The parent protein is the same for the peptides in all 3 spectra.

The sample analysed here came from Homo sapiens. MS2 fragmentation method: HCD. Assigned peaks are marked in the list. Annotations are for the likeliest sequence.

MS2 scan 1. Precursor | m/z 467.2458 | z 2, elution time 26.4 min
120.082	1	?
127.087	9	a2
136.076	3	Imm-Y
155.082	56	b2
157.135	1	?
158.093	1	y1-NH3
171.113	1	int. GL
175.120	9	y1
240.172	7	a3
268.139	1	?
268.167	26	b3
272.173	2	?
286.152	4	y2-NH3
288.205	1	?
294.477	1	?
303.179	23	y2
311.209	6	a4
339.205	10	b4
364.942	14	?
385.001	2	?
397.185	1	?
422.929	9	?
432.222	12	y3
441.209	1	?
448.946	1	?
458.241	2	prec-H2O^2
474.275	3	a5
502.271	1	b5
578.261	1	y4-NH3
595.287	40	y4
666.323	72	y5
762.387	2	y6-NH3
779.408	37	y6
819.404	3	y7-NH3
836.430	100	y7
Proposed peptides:
1. PGLAYEQR	confident

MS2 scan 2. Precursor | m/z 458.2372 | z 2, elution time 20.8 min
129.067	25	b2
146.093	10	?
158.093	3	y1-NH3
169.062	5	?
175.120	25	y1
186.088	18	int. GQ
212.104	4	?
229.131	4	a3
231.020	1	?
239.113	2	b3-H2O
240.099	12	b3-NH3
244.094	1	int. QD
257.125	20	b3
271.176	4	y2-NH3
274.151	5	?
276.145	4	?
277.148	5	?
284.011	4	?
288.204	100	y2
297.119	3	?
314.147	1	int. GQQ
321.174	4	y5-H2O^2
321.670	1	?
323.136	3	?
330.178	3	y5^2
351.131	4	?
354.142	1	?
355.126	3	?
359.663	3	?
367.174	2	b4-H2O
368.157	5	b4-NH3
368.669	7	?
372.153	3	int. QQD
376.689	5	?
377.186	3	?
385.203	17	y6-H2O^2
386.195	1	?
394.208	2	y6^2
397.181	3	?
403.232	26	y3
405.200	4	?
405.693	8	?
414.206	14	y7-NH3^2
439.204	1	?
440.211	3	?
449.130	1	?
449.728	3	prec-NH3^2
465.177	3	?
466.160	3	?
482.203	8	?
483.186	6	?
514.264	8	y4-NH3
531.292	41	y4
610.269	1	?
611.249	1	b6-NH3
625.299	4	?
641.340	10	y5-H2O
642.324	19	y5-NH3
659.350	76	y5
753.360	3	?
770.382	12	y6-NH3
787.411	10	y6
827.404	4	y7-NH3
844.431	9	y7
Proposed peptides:
1. AGQQQDIR	confident

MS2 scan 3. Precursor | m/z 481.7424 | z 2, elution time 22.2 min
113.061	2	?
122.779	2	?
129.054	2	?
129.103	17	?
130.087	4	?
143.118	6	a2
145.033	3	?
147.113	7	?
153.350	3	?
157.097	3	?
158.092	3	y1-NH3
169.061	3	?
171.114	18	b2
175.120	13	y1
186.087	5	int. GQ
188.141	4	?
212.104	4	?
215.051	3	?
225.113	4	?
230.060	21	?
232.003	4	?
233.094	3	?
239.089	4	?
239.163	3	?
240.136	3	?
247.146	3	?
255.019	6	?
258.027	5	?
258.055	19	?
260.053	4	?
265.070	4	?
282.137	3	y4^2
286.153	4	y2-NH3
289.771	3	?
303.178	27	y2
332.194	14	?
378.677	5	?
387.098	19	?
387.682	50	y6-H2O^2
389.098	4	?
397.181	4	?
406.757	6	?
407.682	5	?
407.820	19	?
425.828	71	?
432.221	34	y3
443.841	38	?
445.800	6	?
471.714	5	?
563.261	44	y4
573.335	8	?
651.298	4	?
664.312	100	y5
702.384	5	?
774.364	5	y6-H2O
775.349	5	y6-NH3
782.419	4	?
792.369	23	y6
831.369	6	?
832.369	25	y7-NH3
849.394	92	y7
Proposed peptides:
1. LGQTMEQR	confident

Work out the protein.
Properdin (CFP, P27918).

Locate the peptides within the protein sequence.
PGLAYEQR (239-246), LGQTMEQR (275-282), AGQQQDIR (361-368).

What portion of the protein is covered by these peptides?
That is 24 of 469 residues, so 5%.